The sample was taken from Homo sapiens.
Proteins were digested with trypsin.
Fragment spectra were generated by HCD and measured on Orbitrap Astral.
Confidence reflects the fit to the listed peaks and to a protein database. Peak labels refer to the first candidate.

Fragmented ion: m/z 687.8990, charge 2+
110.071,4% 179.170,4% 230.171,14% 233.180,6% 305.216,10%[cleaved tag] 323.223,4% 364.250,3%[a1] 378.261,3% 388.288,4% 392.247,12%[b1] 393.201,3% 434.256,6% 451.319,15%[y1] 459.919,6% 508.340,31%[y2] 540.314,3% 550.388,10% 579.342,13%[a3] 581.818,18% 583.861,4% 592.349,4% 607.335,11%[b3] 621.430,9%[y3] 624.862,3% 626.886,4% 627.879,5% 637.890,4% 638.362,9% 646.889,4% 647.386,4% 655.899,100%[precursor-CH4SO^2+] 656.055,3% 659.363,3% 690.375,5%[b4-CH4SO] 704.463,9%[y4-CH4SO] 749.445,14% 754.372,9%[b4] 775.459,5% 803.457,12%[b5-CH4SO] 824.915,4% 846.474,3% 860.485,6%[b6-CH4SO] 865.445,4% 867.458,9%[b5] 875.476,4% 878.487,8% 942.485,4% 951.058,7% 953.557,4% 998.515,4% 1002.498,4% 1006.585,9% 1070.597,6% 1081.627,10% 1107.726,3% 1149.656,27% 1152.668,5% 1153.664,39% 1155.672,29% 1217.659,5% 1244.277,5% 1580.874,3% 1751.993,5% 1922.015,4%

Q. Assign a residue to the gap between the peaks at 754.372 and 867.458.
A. Spacing 113.086 -> leucine or isoleucine (L/I), residue mass 113.084.

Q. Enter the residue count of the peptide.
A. It has 7 residues.

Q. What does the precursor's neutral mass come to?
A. (m/z − 1.00728) × 2 = 1373.783 Da.

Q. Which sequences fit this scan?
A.
1. (tmtpro)-SSQM(ox)IGK(tmtpro) (very high)

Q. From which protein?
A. Succinate--CoA ligase [ADP-forming] subunit beta, mitochondrial (SUCLA2, Q9P2R7), residues 132 to 138.

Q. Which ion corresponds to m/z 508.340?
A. m/z 508.340: y2, the last 2 residues (GK), charge 1+.

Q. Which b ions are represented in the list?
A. b1, b3, b4 and b5.

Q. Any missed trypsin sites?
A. It has none.